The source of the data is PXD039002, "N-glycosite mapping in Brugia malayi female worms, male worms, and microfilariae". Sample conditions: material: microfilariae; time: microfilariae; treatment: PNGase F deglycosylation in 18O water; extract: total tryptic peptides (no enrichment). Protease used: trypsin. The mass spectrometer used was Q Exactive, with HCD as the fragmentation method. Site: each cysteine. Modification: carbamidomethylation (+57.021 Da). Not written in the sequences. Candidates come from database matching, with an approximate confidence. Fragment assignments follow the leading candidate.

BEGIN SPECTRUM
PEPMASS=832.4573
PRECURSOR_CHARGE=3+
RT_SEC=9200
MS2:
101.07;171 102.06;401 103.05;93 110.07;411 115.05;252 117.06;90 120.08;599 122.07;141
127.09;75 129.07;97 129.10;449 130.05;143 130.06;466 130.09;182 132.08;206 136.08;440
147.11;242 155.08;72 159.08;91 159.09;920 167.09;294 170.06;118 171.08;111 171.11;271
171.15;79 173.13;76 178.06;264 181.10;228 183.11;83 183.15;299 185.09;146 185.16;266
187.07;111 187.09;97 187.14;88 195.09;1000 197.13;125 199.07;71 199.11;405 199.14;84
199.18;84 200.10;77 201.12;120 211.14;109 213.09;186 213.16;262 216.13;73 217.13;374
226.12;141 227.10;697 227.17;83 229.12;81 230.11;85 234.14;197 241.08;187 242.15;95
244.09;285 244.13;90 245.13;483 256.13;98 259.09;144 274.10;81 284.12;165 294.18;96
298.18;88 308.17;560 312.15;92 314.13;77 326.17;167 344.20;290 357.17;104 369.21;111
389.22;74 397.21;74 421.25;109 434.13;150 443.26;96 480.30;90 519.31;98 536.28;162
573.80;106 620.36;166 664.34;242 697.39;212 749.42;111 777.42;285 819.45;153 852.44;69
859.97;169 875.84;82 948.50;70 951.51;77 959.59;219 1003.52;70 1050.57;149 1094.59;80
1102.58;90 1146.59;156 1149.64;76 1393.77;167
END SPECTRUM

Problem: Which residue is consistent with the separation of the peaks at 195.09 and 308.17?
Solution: The difference is 113.08, which corresponds to leucine or isoleucine (L/I), residue mass 113.08.

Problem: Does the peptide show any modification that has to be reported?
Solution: No, nothing to report.

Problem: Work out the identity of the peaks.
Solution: 147.11 [y1 +K]; 294.18 [y2 +F]; 369.21 [y6^2]; 852.44 [y7 +D]; 951.51 [y8 +V]; 1050.57 [y9 +V]; 1149.64 [y10 +V]; 1393.77 [y12 +PF]; 697.39 [y12^2]; 859.97 [y15^2 +PEV]; 1094.59 [y19^2]; 195.09 [b2 +GH]; 308.17 [b3 +I]; 421.25 [b4 +I]; 536.28 [b5 +D]; 664.34 [b6 +Q]; 777.42 [b7 +I]; 389.22 [b7^2]; 1003.52 [b9 +PE]; 1102.58 [b10 +V]; 129.10 [y1-H2O]; 130.09 [y1-NH3]; 167.09 [a2]; 749.42 [a7]; 326.17 [int PEV]; 344.20 [int VPF]; 357.17 [int IDQ]; 443.26 [int VPFV]; 101.07 [immonium Q]; 102.06 [immonium E]; 110.07 [immonium H]; 120.08 [immonium F]

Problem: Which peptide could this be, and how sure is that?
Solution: GHIIDQIPEVPFVVVDKVESFK [almost certain]

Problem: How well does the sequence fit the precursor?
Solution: Compared with the calculated m/z (832.4563), the error amounts to +1.2 ppm.

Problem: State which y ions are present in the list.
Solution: y1, y2, y6, y7, y8, y9, y10, y12, y15 and y19.

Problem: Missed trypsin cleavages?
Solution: 1 found, after K17.